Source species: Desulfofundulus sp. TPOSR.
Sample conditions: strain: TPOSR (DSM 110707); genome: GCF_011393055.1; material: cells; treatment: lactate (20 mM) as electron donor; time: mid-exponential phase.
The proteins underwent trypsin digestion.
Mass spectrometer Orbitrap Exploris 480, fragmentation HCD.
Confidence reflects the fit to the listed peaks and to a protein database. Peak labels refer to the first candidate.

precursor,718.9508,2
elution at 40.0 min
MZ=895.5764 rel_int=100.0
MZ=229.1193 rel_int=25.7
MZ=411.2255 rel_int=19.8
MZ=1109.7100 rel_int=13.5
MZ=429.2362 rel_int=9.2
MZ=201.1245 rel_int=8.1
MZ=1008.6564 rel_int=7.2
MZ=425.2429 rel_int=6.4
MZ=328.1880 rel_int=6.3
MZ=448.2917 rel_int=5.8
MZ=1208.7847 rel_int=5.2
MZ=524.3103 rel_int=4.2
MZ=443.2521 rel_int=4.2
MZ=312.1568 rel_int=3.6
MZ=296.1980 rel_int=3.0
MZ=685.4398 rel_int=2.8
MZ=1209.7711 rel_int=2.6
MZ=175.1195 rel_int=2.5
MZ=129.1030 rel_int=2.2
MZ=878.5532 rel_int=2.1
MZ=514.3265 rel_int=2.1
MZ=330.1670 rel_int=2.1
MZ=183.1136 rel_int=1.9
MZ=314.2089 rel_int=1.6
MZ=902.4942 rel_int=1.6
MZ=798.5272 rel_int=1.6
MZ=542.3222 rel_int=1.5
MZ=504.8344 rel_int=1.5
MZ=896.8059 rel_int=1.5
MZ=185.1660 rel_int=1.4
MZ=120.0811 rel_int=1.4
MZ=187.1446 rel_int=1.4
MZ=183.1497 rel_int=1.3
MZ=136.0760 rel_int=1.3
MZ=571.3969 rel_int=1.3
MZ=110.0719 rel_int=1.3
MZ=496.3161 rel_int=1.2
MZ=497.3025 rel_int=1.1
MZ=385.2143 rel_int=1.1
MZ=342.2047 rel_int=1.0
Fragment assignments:
- 175.1195: y1 +R
- 571.3969: y5
- 685.4398: y6 +N
- 798.5272: y7 +I
- 895.5764: y8 +P
- 448.2917: y8²⁺
- 1008.6564: y9 +I
- 504.8344: y9²⁺
- 1109.7100: y10 +T
- 1208.7847: y11 +V
- 229.1193: b2 +VE
- 328.1880: b3 +V
- 429.2362: b4 +T
- 542.3222: b5 +I
- 878.5532: y8-NH3
- 496.3161: y9-NH3²⁺
- 411.2255: b4-H2O
- 524.3103: b5-H2O
- 201.1245: a2
- 514.3265: a5
- 296.1980: internal-VTI-H2O
- 312.1568: internal-EVT-H2O
- 314.2089: internal-VTI
- 330.1670: internal-EVT
- 443.2521: internal-EVTI
Best candidate: VEVTIPINGIILR [likely, 70%]; alternatively VEVTIPLNGIILR [long shot, 30%]
The sequence fits with Ile and with Leu.
Neutral mass: 1435.887 Da